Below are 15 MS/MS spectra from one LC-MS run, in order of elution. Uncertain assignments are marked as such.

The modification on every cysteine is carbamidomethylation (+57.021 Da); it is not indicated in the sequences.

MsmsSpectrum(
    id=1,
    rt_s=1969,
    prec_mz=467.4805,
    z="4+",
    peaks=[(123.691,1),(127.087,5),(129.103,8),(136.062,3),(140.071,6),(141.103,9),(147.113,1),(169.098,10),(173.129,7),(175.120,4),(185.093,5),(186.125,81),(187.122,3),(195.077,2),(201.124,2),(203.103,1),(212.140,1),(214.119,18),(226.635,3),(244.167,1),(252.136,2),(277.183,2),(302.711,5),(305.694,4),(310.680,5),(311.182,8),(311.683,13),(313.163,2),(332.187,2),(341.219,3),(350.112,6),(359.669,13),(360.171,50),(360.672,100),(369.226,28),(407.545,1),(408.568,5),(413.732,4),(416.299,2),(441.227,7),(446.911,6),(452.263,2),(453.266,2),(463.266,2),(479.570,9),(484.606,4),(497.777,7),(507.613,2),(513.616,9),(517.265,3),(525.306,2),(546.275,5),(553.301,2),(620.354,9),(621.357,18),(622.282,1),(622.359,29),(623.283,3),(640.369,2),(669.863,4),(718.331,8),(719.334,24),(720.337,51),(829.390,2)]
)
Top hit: ETSLDTKS[+79.9663]VSEGHLKR
Confidence in the match: 0.70
Competing matches: ETS[+79.9663]LDTKSVSEGHLKR (prob. 0.10)
Interpreted peaks (top candidate):
175.120: y1
203.103: a2
277.183: y4^2
305.694: y5^2
407.545: y10^3
413.732: y7^2
416.299: y3
441.227: y11^3
463.266: y8^2
479.570: y12^3
497.777: y9-H3PO4^2
517.265: y13^3
546.275: y14^3
669.863: y12-H3PO4^2

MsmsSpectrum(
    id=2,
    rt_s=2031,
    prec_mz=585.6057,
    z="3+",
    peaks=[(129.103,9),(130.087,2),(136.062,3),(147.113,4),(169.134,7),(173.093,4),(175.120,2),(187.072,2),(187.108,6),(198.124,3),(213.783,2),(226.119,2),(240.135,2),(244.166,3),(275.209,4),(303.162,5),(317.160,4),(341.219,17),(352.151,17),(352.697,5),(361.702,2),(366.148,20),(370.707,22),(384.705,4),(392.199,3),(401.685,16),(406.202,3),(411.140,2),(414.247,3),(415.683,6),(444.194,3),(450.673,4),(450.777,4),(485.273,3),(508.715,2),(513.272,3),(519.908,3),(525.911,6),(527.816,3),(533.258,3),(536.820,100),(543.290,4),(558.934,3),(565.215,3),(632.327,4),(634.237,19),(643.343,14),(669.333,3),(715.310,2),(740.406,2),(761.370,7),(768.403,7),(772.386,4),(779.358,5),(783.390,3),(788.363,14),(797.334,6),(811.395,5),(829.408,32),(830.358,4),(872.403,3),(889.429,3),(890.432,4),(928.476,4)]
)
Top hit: RGTVEGS[+79.9663]VQEVQEEK
Confidence in the match: 0.90
Precursor error: +3.9 ppm
Cleavages seen: 7 of 14
Residues the ladder does not order: R1-V4, G6-V8, Q12-E14
Interpreted peaks:
129.103: y1-H2O
130.087: y1-NH3
147.113: y1
384.705: b8-H3PO4^2
414.247: b4
533.258: y4
543.290: b5
632.327: y5
669.333: b7-H3PO4
761.370: y6
768.403: b8-H3PO4
872.403: y7-NH3
889.429: y7
890.432: y7 iso1

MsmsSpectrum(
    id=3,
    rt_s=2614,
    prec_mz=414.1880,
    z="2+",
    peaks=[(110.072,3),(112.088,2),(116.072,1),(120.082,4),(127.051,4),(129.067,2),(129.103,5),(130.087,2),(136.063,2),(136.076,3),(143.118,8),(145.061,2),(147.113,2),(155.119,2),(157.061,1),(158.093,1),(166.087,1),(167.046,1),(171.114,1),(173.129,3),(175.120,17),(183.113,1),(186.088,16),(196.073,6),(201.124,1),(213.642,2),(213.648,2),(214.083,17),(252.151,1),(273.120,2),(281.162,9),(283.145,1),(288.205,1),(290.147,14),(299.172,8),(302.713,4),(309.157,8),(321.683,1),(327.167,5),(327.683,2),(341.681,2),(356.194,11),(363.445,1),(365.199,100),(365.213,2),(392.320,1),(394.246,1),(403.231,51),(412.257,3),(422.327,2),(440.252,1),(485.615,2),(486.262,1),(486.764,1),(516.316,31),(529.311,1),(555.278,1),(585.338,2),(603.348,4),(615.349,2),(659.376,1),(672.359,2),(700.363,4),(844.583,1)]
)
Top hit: GS[+79.9663]SLLDR
Confidence in the match: 0.70
Competing matches: GS[+79.9663]SILDR (prob. 0.25)
Interpreted peaks (top candidate):
112.088: immonium R-NH3
127.051: b2-H3PO4
158.093: y1-NH3
173.129: internal-SL-CO
175.120: y1
183.113: internal-SL-H2O
201.124: internal-SL
214.083: b3-H3PO4
273.120: y2-NH3
290.147: y2
327.167: b4-H3PO4
365.199: parent-H3PO4^2
403.231: y3
440.252: b5-H3PO4
516.316: y4
555.278: b6-H3PO4
585.338: y5-H2O
603.348: y5

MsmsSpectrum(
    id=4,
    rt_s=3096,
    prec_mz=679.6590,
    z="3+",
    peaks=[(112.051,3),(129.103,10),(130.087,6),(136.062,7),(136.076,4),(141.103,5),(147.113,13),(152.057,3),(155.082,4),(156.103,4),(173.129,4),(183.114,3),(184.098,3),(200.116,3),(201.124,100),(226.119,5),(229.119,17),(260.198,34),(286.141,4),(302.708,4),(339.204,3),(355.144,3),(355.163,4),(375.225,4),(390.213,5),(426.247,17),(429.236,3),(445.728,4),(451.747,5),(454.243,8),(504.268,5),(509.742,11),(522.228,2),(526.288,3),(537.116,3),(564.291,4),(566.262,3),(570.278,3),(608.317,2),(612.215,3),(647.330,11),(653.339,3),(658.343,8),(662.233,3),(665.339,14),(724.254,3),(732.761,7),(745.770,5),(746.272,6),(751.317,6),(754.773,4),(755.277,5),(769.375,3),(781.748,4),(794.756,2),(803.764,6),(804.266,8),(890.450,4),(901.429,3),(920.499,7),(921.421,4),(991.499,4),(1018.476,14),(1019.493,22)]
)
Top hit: RPAEPGGPQEPGLASS[+79.9663]PPGR
Confidence in the match: 0.75
Competing matches: RPAEPGGPQEPGLAS[+79.9663]SPPGR (prob. 0.10)
Interpreted peaks (top candidate):
339.204: internal-PGLA
355.163: internal-PQE
426.247: y4
445.728: b9^2
454.243: b4
509.742: y10^2
566.262: internal-PGGPQE
608.317: b6
647.330: b7-H2O
653.339: y7-H3PO4
665.339: b7
751.317: y7
890.450: b9
920.499: y10-H3PO4
921.421: y9
991.499: a10
1018.476: y10
1019.493: b10

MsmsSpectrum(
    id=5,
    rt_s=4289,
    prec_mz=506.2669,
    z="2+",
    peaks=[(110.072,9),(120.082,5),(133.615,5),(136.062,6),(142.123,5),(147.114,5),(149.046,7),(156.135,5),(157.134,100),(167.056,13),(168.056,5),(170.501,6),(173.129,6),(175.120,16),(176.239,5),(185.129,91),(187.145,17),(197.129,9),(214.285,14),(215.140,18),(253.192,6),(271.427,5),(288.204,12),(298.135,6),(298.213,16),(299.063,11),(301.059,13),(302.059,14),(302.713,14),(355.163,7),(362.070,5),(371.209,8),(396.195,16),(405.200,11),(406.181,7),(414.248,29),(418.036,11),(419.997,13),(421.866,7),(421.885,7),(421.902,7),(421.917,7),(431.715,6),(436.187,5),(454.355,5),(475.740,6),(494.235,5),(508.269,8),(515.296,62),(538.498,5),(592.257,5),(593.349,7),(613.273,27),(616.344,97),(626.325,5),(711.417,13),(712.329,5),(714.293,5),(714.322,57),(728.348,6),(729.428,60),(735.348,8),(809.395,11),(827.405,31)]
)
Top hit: ALLTTGS[+79.9663]LR
Confidence in the match: 0.95
Precursor error: +3.0 ppm
Cleavages seen: 5 of 8
Residues the ladder does not order: A1-L2, T5-S7
Interpreted peaks:
157.134: a2
175.120: y1
185.129: b2
187.145: internal-LT-CO
197.129: internal-LT-H2O
215.140: internal-LT
288.204: y2
298.135: y5-H2O^2
298.213: b3
405.200: y7-H2O^2
414.248: y4-H3PO4
515.296: y5-H3PO4
613.273: y5
616.344: y6-H3PO4
714.322: y6
729.428: y7-H3PO4
809.395: y7-H2O
827.405: y7

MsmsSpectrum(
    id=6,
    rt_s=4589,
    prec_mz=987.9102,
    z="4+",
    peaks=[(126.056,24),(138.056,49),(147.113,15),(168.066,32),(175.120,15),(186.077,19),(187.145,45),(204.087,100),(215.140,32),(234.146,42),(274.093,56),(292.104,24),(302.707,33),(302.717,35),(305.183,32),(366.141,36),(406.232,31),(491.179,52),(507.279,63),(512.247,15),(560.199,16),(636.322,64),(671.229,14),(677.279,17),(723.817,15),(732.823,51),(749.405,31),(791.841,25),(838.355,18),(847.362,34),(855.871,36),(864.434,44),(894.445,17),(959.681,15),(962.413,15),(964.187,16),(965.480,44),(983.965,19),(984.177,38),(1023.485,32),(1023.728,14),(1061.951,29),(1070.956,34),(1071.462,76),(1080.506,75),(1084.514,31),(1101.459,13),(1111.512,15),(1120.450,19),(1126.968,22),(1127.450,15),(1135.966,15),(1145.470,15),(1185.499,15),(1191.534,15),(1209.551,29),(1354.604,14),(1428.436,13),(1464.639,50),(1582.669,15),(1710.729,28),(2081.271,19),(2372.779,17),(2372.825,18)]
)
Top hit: TINNQHSVESQDNDQPDYDSVAS[+79.9663]DEDTDLETTASK
Confidence in the match: 0.98
Precursor error: +3.5 ppm
Cleavages seen: 16 of 34
Residues the ladder does not order: T1-I2, N3-V8, S10-D14, P16-D24
Interpreted peaks:
147.113: y1
187.145: a2
215.140: b2
234.146: y2
305.183: y3
406.232: y4
491.179: internal-PDYD
507.279: y5
512.247: b9^2
636.322: y6
677.279: internal-PDYDSV
732.823: y14-H3PO4^2
749.405: y7
791.841: b14^2
847.362: b15-NH3^2
855.871: b15^2
864.434: y8
894.445: b8
965.480: y9
1023.485: b9
1070.956: y20-H3PO4^2
1071.462: y20-H3PO4^2 iso1
1080.506: y10
1135.966: b20-NH3^2
1185.499: b21-NH3^2
1191.534: y11-H2O
1209.551: y11
1464.639: y14-H3PO4
1582.669: b14
1710.729: b15

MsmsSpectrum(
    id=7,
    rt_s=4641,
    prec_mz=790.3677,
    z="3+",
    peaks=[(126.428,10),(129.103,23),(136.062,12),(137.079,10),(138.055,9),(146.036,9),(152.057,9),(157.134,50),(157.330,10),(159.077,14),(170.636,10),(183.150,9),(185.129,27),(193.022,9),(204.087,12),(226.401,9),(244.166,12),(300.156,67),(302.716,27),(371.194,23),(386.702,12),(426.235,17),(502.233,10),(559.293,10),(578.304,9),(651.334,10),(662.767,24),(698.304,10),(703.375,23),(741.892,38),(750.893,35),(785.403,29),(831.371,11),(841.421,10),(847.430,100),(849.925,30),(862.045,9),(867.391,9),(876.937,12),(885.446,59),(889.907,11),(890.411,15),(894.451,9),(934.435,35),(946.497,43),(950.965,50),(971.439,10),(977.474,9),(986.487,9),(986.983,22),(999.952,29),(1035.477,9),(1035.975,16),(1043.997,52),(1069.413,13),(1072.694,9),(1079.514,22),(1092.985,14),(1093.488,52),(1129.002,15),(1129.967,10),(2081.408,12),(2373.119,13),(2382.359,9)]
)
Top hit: LADAMAES[+79.9663]PSRDVVGSGTELQR
Confidence in the match: 0.95
Precursor error: +3.5 ppm
Cleavages seen: 9 of 21
Residues the ladder does not order: L1-A2, A6-S8, P9-D12, G15-S16, G17-R22
Interpreted peaks:
157.134: a2
159.077: internal-GT
185.129: b2
300.156: b3
371.194: b4
386.702: y7-H2O^2
502.233: b5
662.767: b12^2
703.375: y6
741.892: y14-H2O^2
750.893: y14^2
785.403: y15-H3PO4^2
847.430: y8
849.925: y16-H3PO4^2
885.446: y17-H3PO4^2
889.907: y16-H2O^2
890.411: y16-H2O^2 iso1
934.435: y17^2
946.497: y9
950.965: y18-H3PO4^2
986.487: y19-H3PO4^2
999.952: y18^2
1035.477: y19^2
1035.975: y19^2 iso1
1043.997: y20-H3PO4^2
1079.514: y21-H3PO4^2
1092.985: y20^2

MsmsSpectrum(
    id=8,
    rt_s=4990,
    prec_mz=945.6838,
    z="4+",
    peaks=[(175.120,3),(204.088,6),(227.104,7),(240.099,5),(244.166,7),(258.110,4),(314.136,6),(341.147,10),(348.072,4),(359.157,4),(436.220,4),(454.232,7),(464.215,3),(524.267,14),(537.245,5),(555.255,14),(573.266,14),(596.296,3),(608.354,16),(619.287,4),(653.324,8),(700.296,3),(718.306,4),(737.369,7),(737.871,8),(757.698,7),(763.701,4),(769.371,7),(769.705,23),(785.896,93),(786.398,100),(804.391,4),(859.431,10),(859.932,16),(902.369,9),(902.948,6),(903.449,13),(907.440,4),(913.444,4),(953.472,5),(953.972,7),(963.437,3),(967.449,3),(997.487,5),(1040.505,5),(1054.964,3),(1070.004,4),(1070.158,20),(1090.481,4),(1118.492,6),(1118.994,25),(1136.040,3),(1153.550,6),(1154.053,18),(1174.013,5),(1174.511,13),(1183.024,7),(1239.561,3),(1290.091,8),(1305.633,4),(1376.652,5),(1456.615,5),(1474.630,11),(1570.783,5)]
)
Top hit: AGQGTSAPPEAS[+79.9663]PTAAPESSTSFPPAPTSGMSHPPPAAR
Confidence in the match: 0.80
Competing matches: AGQGTSAPPEASPT[+79.9663]AAPESSTSFPPAPTSGMSHPPPAAR (prob. 0.10)
Interpreted peaks (top candidate):
175.120: y1
240.099: b3-NH3
314.136: internal-PES
454.232: internal-PAPTS
524.267: y16^3
555.255: b7-H2O
573.266: b7
608.354: y6
653.324: y13^2
737.369: y15^2
737.871: y15^2 iso1
769.371: y23^3
785.896: y16^2
786.398: y16^2 iso1
859.431: y17^2
859.932: y17^2 iso1
902.948: y18^2
953.472: y19^2
953.972: y19^2 iso1
967.449: b11
1040.505: y21^2
1153.550: y23^2
1305.633: y13
1456.615: b16-H2O
1474.630: b16
1570.783: y16

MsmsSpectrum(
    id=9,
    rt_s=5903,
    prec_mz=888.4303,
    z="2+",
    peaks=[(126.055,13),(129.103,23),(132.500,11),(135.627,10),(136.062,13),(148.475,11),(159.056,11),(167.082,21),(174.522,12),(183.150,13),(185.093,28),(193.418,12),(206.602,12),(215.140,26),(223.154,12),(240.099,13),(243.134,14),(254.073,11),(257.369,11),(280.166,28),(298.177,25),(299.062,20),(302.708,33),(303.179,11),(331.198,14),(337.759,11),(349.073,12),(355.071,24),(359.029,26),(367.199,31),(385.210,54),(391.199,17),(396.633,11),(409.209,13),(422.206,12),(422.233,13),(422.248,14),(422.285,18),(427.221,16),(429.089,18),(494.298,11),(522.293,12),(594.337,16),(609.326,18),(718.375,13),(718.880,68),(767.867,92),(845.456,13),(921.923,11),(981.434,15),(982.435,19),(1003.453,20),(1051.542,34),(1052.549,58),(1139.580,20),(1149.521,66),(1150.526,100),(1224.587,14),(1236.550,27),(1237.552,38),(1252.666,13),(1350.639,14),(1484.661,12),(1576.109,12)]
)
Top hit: ELPSLSPAPDTGLS[+79.9663]PSK
Confidence in the match: 0.80
Competing matches: ELPSLSPAPDT[+79.9663]GLSPSK (prob. 0.05)
Interpreted peaks (top candidate):
129.103: y1-H2O
215.140: a2
243.134: b2
331.198: y3
409.209: b4-H2O
427.221: b4
522.293: b5-H2O
609.326: b6-H2O
718.375: y15-H3PO4^2
981.434: y9
982.435: y9 iso1
1051.542: y11-H3PO4
1149.521: y11
1236.550: y12
1237.552: y12 iso1

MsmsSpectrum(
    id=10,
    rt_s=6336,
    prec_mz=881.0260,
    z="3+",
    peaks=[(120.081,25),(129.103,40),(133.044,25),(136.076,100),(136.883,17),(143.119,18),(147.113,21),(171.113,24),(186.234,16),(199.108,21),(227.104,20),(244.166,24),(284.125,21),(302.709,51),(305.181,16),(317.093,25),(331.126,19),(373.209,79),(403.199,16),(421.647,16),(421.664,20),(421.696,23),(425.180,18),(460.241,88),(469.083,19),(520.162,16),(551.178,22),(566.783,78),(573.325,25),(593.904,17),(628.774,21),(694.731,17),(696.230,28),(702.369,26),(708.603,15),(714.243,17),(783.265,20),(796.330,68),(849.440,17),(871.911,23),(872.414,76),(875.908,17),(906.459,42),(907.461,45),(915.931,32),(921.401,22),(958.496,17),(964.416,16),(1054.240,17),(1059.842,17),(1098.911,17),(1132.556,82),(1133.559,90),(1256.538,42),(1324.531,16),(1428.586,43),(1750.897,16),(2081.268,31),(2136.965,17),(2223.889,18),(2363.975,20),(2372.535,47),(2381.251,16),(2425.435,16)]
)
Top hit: SSCSEYSPSIES[+79.9663]DPEGFEISPEK
Confidence in the match: 0.60
Competing matches: SSCSEYSPS[+79.9663]IESDPEGFEISPEK (prob. 0.30); SSCSEYS[+79.9663]PSIESDPEGFEISPEK (prob. 0.10)
Interpreted peaks (top candidate):
120.081: immonium F
129.103: y1-H2O
133.044: immonium C(cam)
136.076: immonium Y
147.113: y1
284.125: internal-PEG
317.093: b3-H2O
373.209: y3
460.241: y4
551.178: b5
566.783: y10^2
573.325: y5
696.230: b6-H2O
702.369: y6
714.243: b6
783.265: b7-H2O
849.440: y7
871.911: y16-H3PO4^2
906.459: y8
907.461: y8 iso1
964.416: y17^2
1132.556: y10
1133.559: y10 iso1

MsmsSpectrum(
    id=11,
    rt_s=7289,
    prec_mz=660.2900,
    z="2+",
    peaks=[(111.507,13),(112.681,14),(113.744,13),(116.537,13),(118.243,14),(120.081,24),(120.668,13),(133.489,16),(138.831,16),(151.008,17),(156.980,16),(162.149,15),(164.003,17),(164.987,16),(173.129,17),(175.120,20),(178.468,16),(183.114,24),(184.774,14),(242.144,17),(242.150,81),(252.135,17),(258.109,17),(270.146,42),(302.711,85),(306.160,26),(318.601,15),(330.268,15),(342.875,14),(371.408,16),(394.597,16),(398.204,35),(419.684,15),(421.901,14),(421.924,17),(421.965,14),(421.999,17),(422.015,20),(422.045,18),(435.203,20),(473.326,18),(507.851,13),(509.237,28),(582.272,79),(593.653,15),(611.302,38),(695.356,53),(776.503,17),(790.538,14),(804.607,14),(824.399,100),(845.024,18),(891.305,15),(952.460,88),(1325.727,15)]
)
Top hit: SS[+79.9663]IQELFEMR
Confidence in the match: 0.65
Competing matches: S[+79.9663]SIQELFEMR (prob. 0.35)
Interpreted peaks (top candidate):
120.081: immonium F
175.120: y1
270.146: b3-H3PO4
306.160: y2
398.204: b4-H3PO4
435.203: y3
582.272: y4
611.302: parent-H3PO4^2
695.356: y5
824.399: y6
952.460: y7

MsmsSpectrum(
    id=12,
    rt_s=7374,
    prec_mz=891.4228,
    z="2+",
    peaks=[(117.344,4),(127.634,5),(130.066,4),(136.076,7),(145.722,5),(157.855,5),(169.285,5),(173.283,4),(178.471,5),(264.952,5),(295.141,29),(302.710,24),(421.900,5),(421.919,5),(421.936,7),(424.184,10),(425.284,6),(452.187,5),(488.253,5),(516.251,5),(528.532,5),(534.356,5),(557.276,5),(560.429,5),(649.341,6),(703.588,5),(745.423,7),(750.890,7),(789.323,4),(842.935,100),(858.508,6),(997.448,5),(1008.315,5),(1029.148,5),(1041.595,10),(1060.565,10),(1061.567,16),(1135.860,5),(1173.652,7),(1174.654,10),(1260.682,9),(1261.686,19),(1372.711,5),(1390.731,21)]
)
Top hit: S[+79.9663]PQESLSDLGAIESLR
Confidence in the match: 0.90
Precursor error: +3.7 ppm
Cleavages seen: 5 of 15
Residues the ladder does not order: S1-E4, S7-D8, G10-R16
Interpreted peaks:
295.141: b3-H3PO4
424.184: b4-H3PO4
745.423: y7
750.890: y14-NH3^2
858.508: y8
1060.565: y10
1173.652: y11
1260.682: y12
1372.711: y13-NH3

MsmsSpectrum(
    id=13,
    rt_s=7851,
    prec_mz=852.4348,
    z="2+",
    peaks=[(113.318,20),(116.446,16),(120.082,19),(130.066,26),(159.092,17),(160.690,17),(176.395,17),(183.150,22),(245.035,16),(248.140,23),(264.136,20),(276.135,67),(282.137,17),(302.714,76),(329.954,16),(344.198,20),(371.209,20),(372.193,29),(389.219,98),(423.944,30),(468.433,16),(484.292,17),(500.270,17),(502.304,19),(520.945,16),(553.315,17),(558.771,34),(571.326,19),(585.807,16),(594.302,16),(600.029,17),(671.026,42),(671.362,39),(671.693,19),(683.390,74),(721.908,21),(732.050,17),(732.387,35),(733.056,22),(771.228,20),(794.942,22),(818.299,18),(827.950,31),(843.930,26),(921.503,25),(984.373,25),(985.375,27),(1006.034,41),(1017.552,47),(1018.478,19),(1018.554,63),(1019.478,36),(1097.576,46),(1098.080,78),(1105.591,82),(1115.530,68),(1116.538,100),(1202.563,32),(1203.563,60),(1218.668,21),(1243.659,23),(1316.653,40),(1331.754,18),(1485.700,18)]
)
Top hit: QFLISPPAS[+79.9663]PPVGWK
Confidence in the match: 0.90
Precursor error: +3.9 ppm
Cleavages seen: 6 of 14
Residues the ladder does not order: Q1-F2, P7-S9, P10-K15
Interpreted peaks:
120.082: immonium F
159.092: immonium W
248.140: a2
276.135: b2
371.209: b3-H2O
372.193: b3-NH3
389.219: b3
484.292: b4-H2O
502.304: b4
571.326: b5-H2O
683.390: y6
1017.552: y10-H3PO4
1018.478: y9
1115.530: y10
1202.563: y11

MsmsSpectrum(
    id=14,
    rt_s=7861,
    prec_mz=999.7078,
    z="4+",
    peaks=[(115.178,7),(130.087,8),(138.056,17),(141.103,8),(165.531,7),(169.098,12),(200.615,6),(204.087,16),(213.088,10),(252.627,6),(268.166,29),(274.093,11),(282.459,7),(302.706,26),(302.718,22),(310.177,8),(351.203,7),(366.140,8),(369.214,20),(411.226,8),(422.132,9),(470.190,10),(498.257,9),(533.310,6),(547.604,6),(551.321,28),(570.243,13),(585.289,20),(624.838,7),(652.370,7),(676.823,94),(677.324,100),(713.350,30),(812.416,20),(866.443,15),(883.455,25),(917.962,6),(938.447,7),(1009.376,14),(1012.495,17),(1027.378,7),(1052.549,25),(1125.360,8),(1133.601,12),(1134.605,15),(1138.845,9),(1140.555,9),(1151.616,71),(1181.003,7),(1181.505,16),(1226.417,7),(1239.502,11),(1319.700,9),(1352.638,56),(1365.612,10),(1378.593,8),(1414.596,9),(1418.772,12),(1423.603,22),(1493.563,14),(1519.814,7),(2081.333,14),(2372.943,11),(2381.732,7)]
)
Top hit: GPSPLVTMTPAVPAVTPVDEES[+79.9663]SDGEPDQEAVQSSTYK
Confidence in the match: 0.40
Competing matches: GPSPLVTMTPAVPAVTPVDEESS[+79.9663]DGEPDQEAVQSSTYK (prob. 0.35); GPSPLVTMTPAVPAVT[+79.9663]PVDEESSDGEPDQEAVQSSTYK (prob. 0.10)
Interpreted peaks (top candidate):
130.087: y1-NH3
141.103: internal-PA-CO
169.098: internal-PA
213.088: internal-PD
268.166: internal-PAV
310.177: y2
369.214: internal-TPAV
411.226: y3
470.190: internal-EPDQ
498.257: y4
533.310: b6-H2O
551.321: b6
570.243: internal-PVDEE
585.289: y5
652.370: b7
676.823: y12^2
677.324: y12^2 iso1
713.350: y6
812.416: y7
866.443: b9-H2O
883.455: y8
1012.495: y9
1052.549: b11
1133.601: b12-H2O
1134.605: b12-H2O iso1
1140.555: y10
1151.616: b12
1319.700: b14
1352.638: y12
1414.596: y26-NH3^2
1418.772: b15
1519.814: b16

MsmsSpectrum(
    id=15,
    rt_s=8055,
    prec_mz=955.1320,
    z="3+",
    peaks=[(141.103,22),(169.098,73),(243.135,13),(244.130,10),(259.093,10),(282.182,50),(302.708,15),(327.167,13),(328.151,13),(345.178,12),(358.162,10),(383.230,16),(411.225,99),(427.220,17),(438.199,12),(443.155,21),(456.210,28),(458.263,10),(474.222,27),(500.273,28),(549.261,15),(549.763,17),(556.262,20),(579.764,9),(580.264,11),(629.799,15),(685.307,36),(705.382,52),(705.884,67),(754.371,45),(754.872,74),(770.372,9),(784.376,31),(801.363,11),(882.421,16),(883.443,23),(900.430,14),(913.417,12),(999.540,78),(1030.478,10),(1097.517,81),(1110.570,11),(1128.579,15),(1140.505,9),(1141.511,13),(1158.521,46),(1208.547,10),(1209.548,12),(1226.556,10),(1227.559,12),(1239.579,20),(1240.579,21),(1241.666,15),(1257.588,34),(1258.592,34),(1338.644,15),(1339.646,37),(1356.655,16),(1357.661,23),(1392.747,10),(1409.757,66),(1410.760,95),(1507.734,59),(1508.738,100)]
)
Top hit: AATTEPTEVEEVVPALEPTETLLS[+79.9663]EK
Confidence in the match: 0.98
Precursor error: +2.3 ppm
Cleavages seen: 13 of 25
Residues the ladder does not order: A1-T3, P6-E8, P14-A15, P18-E20, T21-L23, S24-K26
Interpreted peaks:
141.103: internal-PA-CO
169.098: internal-PA
243.135: internal-LE
244.130: b3
259.093: internal-EE
282.182: internal-PAL
327.167: b4-H2O
328.151: internal-TEP
345.178: b4
358.162: internal-EVE
411.225: internal-PALE
427.220: internal-PTEV
443.155: y3
456.210: b5-H2O
458.263: y4-H3PO4
474.222: b5
500.273: y9-H3PO4^2
549.261: y9^2
549.763: y9^2 iso1
556.262: internal-PTEVE
685.307: internal-PTEVEE
705.382: y13-H3PO4^2
705.884: y13-H3PO4^2 iso1
754.371: y13^2
754.872: y13^2 iso1
770.372: y6
801.363: b8
882.421: b9-H2O
900.430: b9
999.540: y9-H3PO4
1097.517: y9
1128.579: y10-H3PO4
1140.505: b11-H2O
1141.511: b11-H2O iso1
1158.521: b11
1208.547: y10-H2O
1209.548: y10-H2O iso1
1226.556: y10
1227.559: y10 iso1
1239.579: b12-H2O
1240.579: b12-H2O iso1
1241.666: y11-H3PO4
1257.588: b12
1258.592: b12 iso1
1338.644: b13-H2O
1339.646: y11
1356.655: b13
1357.661: b13 iso1
1409.757: y13-H3PO4
1410.760: y13-H3PO4 iso1
1507.734: y13
1508.738: y13 iso1

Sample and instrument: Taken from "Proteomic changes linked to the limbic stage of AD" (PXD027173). The sample comes from Homo sapiens. Experimental condition: material: brain tissue, perirhinal cortex; clinical group: Alzheimer's disease (Braak stage III-IV); extract: Fe(III)-IMAC phosphopeptide enrichment. Peptides were produced with trypsin as the protease. These are HCD spectra acquired on Q Exactive HF.